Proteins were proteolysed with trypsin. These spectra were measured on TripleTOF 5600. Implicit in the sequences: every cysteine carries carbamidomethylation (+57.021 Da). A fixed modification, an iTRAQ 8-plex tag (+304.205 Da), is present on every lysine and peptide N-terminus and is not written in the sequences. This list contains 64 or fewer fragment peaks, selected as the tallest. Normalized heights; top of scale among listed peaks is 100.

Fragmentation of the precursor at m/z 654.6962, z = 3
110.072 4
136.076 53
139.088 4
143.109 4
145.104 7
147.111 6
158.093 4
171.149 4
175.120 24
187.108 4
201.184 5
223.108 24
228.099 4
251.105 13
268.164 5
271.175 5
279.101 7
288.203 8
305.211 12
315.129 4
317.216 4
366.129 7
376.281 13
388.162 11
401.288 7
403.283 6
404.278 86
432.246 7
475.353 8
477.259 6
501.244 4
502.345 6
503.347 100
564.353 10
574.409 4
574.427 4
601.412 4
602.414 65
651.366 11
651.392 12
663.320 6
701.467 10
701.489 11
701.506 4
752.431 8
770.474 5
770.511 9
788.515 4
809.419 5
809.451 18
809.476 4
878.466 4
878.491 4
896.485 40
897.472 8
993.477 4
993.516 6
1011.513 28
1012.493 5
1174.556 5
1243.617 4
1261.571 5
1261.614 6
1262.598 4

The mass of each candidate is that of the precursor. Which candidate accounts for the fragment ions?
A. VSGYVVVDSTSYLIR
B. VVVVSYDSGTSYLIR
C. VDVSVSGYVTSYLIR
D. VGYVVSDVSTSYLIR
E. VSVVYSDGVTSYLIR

Chosen: B (VVVVSYDSGTSYLIR).

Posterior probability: 99%
Ion assignments: y1 175.120, y2 288.203, y3 401.288, y4 564.353, y5 651.392, y6 752.431, y7 809.451, y8 896.485, y9 1011.513, y10 1174.556, y11 1261.614, b1 404.278, b2 503.347, b3 602.414, b4 701.489, b5 788.515, y1-NH3 158.093, y2-NH3 271.175, y8-H2O 878.466, y9-H2O 993.516, y11-H2O 1243.617, b5-H2O 770.511, a1 376.281, a2 475.353, a3 574.427, VS internal 187.108, SY-CO internal 223.108, SY internal 251.105, SYD internal 366.129, imm(Y) 136.076, cleaved tag 305.211